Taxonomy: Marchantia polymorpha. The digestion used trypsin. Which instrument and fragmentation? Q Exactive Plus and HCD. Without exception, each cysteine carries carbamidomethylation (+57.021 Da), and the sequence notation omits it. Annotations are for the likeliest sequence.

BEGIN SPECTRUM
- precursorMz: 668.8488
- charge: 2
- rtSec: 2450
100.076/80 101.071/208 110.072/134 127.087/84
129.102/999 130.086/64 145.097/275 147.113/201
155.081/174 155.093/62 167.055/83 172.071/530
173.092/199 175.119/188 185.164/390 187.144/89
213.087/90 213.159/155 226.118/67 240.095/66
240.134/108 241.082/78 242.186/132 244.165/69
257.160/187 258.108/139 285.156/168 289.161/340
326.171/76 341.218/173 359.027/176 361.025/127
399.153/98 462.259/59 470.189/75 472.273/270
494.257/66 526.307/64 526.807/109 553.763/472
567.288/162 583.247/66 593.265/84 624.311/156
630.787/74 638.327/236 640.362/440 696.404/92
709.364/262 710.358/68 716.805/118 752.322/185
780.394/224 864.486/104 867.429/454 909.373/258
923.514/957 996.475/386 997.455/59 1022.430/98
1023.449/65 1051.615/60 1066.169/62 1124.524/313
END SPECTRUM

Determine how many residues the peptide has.
12 residues long.

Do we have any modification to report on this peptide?
None to report.

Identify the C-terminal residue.
Arginine, written R.

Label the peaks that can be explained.
y1+ = 175.119 | y4+ = 567.288 | y5+ = 638.327 | y6+ = 709.364 | y7+ = 780.394 | y8+ = 867.429 | y9+ = 996.475 | y10+ = 1124.524 | b2+ = 213.159 | b3+ = 341.218 | y10-H2O++ = 553.763 | a2+ = 185.164 | Q immonium = 101.071

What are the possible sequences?
1) LVQESAAAQYTR (99%)
Probably mixed in: GNIKPSVPAPVEK/2 at m/z 668.39, with y1+ = 147.113 | b2+ = 172.071 | b3+ = 285.156 | y4+ = 472.273 | y6+ = 640.362 | b7+ = 696.404 | y9+ = 923.514 | y10+ = 1051.615